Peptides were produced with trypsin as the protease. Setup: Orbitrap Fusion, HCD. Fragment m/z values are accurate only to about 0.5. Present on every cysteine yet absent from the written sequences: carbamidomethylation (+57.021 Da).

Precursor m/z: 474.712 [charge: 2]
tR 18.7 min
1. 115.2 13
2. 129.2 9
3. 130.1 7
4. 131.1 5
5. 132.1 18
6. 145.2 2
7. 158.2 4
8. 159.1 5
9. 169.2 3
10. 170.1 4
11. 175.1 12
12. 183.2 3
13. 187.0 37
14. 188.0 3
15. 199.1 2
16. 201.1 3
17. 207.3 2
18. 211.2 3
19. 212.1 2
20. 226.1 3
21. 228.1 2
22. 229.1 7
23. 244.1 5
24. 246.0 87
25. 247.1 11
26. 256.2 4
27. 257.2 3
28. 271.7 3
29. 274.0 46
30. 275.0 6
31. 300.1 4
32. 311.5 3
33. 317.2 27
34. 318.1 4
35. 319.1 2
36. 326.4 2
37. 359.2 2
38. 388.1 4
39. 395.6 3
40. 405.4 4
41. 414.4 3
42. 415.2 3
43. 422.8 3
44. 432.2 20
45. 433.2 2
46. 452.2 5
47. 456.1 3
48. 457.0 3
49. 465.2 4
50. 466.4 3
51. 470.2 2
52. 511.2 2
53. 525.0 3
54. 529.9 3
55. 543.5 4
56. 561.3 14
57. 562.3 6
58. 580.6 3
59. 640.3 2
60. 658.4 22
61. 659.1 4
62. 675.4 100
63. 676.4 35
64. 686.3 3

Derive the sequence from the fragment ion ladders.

With a charge of 2+, the precursor at m/z 474.712 amounts to 947.409 Da as a neutral molecule.

y ions read from the C-terminal end; the starting point is water plus a proton (19.018):
y1 175.1: +156.1 = R
y3 317.2: +142.1 = maybe A + A
y4 432.2: +115.0 = D
y5 561.3: +129.1 = E
y6 675.4: +114.1 = N
Step from the final y ion to the whole peptide (MH+): 273.0 = maybe C(+57.02) + L/I, or S + W; order not shown

b ladder as read from the N-terminus, with a proton (1.007) as the base:
b2 274.0: +273.0 = maybe C(+57.02) + L/I, or S + W; order not shown
b3 388.1: +114.1 = N

So far the sequence reads [gap 273.0]NED[gap 142.1]R, with masses in place of the unread parts.

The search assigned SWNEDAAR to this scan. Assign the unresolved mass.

SW accounts for the 273.0 gap (calc. 273.111).
AA accounts for the 142.1 gap (calc. 142.074).
Its calculated mass is 947.410 Da, and the precursor gives 947.409.

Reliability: almost certain, 99%
Peak annotations: 675.4 is y6, 246.0 is a2 or y2, 274.0 is b2, 676.4 is y6 iso1, 317.2 is y3, 432.2 is y4, 561.3 is y5, 175.1 is y1, 229.1 is y2-NH3, 562.3 is y5 iso1, 159.1 is imm. W, 388.1 is b3, 256.2 is b2-H2O, 300.1 is y3-NH3, 415.2 is y4-NH3, 433.2 is y4 iso1, 228.1 is y2-H2O